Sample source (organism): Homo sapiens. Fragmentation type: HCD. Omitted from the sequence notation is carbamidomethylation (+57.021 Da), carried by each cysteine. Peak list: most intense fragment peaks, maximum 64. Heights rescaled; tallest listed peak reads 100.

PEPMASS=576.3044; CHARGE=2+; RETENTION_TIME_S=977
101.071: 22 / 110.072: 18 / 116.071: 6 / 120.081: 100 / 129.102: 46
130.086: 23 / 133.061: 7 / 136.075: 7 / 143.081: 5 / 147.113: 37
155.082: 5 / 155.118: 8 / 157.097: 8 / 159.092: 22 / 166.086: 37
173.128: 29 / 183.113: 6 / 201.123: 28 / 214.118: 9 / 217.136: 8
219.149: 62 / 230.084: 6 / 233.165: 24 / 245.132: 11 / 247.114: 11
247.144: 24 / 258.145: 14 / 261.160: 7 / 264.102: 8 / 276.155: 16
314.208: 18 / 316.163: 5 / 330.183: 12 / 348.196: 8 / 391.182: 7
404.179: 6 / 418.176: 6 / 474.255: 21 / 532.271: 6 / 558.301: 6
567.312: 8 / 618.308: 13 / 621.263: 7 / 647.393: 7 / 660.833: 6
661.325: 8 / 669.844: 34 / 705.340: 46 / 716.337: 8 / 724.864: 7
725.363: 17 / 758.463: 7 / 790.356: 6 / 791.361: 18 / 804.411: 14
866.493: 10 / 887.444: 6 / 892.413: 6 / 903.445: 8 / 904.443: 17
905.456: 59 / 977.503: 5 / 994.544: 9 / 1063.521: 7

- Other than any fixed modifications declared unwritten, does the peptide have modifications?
  No, there is none to report.

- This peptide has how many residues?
  The peptide is 11 residues long.

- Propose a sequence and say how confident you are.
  {"FVTVSGSPTEK": "90%"}

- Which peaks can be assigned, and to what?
  F immonium	120.081
a2	219.149
y9	905.456
y1-H2O	129.102
y7	705.340
y1	147.113
internal VT-CO	173.128
internal VT	201.123
b2	247.144
y1-NH3	130.086
y4	474.255
y2	276.155
y2-H2O	258.145
y8	804.411
y6	618.308
b3-H2O	330.183
b3	348.196
y9-H2O	887.444
internal VT-H2O	183.113